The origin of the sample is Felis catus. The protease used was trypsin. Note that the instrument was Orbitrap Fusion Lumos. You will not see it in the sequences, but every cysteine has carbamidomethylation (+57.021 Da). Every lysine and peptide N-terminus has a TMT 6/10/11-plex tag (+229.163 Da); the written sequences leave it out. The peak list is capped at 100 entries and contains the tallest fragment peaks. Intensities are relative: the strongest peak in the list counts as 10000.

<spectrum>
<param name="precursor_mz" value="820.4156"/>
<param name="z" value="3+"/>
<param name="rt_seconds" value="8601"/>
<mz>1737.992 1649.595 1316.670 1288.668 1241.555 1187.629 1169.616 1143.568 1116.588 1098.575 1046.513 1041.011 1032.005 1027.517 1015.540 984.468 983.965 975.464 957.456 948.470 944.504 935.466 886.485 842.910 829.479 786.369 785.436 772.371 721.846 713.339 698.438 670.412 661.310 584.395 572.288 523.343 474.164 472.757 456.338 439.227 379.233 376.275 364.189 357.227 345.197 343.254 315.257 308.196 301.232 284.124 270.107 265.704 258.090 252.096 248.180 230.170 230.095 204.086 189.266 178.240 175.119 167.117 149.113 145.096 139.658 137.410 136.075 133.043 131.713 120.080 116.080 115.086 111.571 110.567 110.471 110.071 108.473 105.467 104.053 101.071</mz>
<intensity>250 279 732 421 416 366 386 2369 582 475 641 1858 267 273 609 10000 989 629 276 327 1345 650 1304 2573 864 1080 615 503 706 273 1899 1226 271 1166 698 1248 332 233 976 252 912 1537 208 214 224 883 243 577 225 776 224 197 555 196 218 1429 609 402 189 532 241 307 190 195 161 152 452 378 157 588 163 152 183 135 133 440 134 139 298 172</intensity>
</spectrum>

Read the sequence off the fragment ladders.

Taking the precursor at m/z 820.4156 with its charge of 3+, we get a neutral mass of 2458.225 Da.

From the C-terminus, the y series, with water plus one proton (19.018) as its origin:
y1 376.275: +357.257 = K(+229.16)
y2 523.343: +147.068 = F
y3 670.412: +147.069 = F
y4 785.436: +115.024 = D
y5 886.485: +101.049 = T
y6 1046.513: +160.028 = C(+57.02)
y7 1143.568: +97.055 = P
Remaining mass between the last y ion and MH+: 1315.66 = a gap of unknown composition

Series: b; read from: N-terminus; start: a proton (1.007):
b1 343.254: +342.247 = L/I with the terminal +229.16
b2 456.338: +113.084 = L/I
b3 584.395: +128.057 = Q
b4 698.438: +114.043 = N
b5 829.479: +131.041 = M
b6 944.504: +115.025 = D
b7 1015.540: +71.036 = A
b8 1116.588: +101.048 = T
b9 1187.629: +71.041 = A
b10 1316.670: +129.041 = E

The peptide that matches is LIQNMDATAEPCTDFFK, with a calculated mass of 2458.228 Da. Caveat: nothing in these steps tells L from I.

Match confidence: high, 99%
Fragment assignments:
m/z 101.071: imm(Q)
m/z 104.053: imm(M)
m/z 120.080: imm(F)
m/z 133.043: imm(C(cam))
m/z 230.170: intact tag
m/z 315.257: a1
m/z 343.254: b1
m/z 376.275: y1
m/z 456.338: b2
m/z 474.164: int PCTD
m/z 523.343: y2
m/z 572.288: y7++
m/z 584.395: b3
m/z 670.412: y3
m/z 698.438: b4
m/z 785.436: y4
m/z 829.479: b5
m/z 886.485: y5
m/z 944.504: b6
m/z 1015.540: b7
m/z 1046.513: y6
m/z 1098.575: b8-H2O
m/z 1116.588: b8
m/z 1143.568: y7
m/z 1169.616: b9-H2O
m/z 1187.629: b9
m/z 1288.668: a10
m/z 1316.670: b10